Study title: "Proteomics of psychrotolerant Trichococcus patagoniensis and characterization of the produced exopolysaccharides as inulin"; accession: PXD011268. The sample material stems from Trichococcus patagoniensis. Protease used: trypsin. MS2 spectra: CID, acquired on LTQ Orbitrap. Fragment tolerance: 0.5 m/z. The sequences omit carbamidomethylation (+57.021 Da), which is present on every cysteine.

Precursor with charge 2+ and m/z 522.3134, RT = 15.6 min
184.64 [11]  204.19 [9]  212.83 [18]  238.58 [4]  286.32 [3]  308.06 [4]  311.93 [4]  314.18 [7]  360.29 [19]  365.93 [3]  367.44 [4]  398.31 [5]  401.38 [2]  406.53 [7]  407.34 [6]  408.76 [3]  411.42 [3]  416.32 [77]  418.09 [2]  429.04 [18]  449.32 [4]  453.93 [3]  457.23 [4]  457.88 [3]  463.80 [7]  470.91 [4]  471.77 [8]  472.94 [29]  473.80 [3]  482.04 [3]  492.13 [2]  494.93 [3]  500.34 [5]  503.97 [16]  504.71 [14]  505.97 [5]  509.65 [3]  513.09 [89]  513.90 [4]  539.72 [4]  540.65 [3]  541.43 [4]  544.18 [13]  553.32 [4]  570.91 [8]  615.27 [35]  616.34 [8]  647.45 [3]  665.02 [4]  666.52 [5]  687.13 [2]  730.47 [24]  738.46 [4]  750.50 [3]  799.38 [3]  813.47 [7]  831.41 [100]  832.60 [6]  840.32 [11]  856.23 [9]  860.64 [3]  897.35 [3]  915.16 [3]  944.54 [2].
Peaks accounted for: [(204.19, "y2"), (360.29, "y3"), (544.18, "y5"), (615.27, "y6"), (730.47, "y7"), (831.41, "y8"), (416.32, "y8(2+)"), (944.54, "y9"), (212.83, "b2"), (314.18, "b3"), (429.04, "b4"), (840.32, "b8"), (897.35, "b9"), (482.04, "b5-H2O"), (472.94, "y9(2+) or y4"), (513.09, "precursor-H2O(2+)"), (616.34, "y6 isotope"), (832.60, "y8 isotope")]
Candidate sequences:
1) VLTDAAIRGK (confidence 0.99)
Modifications: none | Elemental formula: C45H82N14O14 | Precursor error: -1.2 ppm | Backbone bonds with an ion: 8 of 9 | Neutral mass: 1042.612 Da | Order taken from the database: A6-I7